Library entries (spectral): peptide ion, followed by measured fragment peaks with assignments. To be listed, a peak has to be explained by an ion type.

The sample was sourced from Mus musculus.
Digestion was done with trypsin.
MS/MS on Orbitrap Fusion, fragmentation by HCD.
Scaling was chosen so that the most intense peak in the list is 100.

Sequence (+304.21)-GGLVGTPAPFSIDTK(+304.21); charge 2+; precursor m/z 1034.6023
120.081 (7) "immonium F"
305.218 (16) "intact tag"
419.261 (34) "b2"
451.324 (58) "y1"
504.350 (50) "a3"
532.346 (75) "b3"
534.359 (9) "y2-H2O"
552.373 (62) "y2"
560.273 (11) "int(PFSID)"
603.419 (25) "a4"
631.414 (65) "b4"
667.400 (41) "y3"
688.436 (48) "b5"
761.488 (23) "a6"
771.476 (17) "b6-H2O"
789.485 (81) "b6"
867.518 (30) "y5"
929.579 (12) "a8"
957.574 (43) "b8"
1025.598 (12) "precursor-H2O++"
1111.640 (100) "y7"
1279.730 (80) "y9"
1437.798 (33) "y11"
1516.850 (11) "b13"
Confidence in the match: firm

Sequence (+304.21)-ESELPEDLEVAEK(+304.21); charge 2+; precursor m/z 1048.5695
305.215 (31) "intact tag"
342.131 (12) "int(PED)"
434.259 (20) "b1"
451.322 (63) "y1"
580.366 (31) "y2"
650.334 (90) "b3"
651.404 (27) "y3"
735.421 (19) "a4"
750.470 (24) "y4"
763.419 (100) "b4"
879.515 (17) "y5"
989.507 (11) "b6"
992.598 (23) "y6"
1104.540 (31) "b7"
1333.718 (37) "y9"
1346.677 (19) "b9"
1445.746 (11) "b10"
Confidence in the match: firm